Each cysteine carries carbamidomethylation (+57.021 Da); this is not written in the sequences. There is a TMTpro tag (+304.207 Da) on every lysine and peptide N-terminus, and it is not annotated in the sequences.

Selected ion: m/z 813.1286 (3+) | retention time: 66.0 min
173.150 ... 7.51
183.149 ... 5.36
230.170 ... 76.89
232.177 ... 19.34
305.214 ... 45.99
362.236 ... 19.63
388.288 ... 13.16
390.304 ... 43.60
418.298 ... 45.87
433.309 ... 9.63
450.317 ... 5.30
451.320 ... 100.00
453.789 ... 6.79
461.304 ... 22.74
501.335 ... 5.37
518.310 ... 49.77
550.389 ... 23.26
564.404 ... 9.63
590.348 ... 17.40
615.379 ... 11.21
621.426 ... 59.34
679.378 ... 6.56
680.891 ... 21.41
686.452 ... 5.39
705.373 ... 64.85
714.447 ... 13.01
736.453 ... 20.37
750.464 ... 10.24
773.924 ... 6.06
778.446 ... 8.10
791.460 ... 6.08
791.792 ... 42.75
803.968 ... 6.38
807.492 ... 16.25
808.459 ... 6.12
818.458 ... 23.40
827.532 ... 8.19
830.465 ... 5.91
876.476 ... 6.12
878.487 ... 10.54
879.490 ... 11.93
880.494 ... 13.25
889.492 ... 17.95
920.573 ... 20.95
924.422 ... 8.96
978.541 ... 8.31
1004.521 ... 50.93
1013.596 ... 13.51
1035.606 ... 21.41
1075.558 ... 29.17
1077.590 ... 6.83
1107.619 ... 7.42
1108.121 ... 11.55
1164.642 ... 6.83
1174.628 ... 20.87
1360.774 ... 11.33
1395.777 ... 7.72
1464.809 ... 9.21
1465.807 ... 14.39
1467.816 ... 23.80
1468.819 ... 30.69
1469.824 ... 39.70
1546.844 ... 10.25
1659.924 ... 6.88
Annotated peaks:
451.320 y1
564.404 y2
750.464 y4
453.789 y5^2
1035.606 y6
518.310 y6^2
1360.774 y9
680.891 y9^2
1546.844 y11
773.924 y11^2
1659.924 y12
830.465 y12^2
418.298 b1
679.378 b3
778.446 b4
1077.590 b7
433.309 y1-H2O
501.335 b2-CH4SO
615.379 b3-CH4SO
714.447 b4-CH4SO
827.532 b5-CH4SO
1013.596 b7-CH4SO
390.304 a1
791.792 precursor-CH4SO^3
305.214 intact tag
Possible identities:
#1 IM[+15.9949]NVLGEPIDERGEIK (confidence 98%)
Precursor error: +3.9 ppm; Share of listed intensity explained: 40%; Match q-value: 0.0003; Residues whose order the peaks leave open: M2-N3, G6-E7, P8-D10, G13-E14
Likely co-fragmented peptide: GVEDLADAVK, charge 2, m/z 812.98; its peaks: b2 461.304, y2 550.389, b3 590.348, y3 621.426, b4 705.373, y4 736.453, y5 807.492, b5 818.458, b6 889.492, y6 920.573, b7 1004.521, b8 1075.558, y8 1164.642, b9 1174.628

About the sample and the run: The biological source of the sample is Arabidopsis thaliana. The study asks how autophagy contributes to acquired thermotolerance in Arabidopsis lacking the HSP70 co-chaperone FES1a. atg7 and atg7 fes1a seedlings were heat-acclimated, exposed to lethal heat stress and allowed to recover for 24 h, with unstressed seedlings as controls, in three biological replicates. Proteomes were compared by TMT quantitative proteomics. Sample conditions: material: seedlings; medium: MS solid medium. Proteolysis was carried out with trypsin. Fragment spectra were generated by HCD and measured on Q Exactive HF.